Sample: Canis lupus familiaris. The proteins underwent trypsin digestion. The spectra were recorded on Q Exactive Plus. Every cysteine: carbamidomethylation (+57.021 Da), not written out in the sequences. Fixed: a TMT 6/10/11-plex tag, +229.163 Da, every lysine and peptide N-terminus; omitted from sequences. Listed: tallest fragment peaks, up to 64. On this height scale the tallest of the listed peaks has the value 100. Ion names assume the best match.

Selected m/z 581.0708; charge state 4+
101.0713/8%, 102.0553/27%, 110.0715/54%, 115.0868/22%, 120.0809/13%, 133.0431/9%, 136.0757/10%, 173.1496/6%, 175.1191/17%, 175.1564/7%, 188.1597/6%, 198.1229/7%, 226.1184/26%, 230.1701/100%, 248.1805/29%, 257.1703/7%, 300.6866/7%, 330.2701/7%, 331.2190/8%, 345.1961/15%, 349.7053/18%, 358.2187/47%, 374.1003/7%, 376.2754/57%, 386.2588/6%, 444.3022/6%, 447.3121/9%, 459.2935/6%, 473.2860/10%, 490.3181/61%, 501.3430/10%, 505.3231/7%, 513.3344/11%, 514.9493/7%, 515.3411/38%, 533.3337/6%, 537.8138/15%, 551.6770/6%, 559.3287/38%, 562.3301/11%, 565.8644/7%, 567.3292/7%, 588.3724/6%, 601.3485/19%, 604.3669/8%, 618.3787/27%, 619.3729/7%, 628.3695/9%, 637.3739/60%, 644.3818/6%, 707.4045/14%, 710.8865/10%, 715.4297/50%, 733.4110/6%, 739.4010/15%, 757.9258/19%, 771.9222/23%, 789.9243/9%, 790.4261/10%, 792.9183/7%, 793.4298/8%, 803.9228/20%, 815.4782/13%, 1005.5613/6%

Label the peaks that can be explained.
376.2754: y1 +K; 490.3181: y2 +N; 618.3787: y3 +Q; 715.4297: y4 +P; 358.2187: y4^2; 331.2190: b1 +T; 444.3022: b2 +L; 559.3287: b3 +D; 515.3411: b5^2 +LK; 637.3739: b7^2 +ED; 710.8865: b8^2 +M(ox); 739.4010: b9^2 +G; 803.9228: b10^2 +E; 601.3485: y3-NH3; 349.7053: y4-NH3^2; 628.3695: b7-H2O^2; 198.1229: PQ-CO internal; 226.1184: PQ internal; 101.0713: immonium Q; 102.0553: immonium E; 230.1701: whole tag

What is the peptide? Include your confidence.
TLDLKEDM(ox)GEPQNK
Confidence: 99%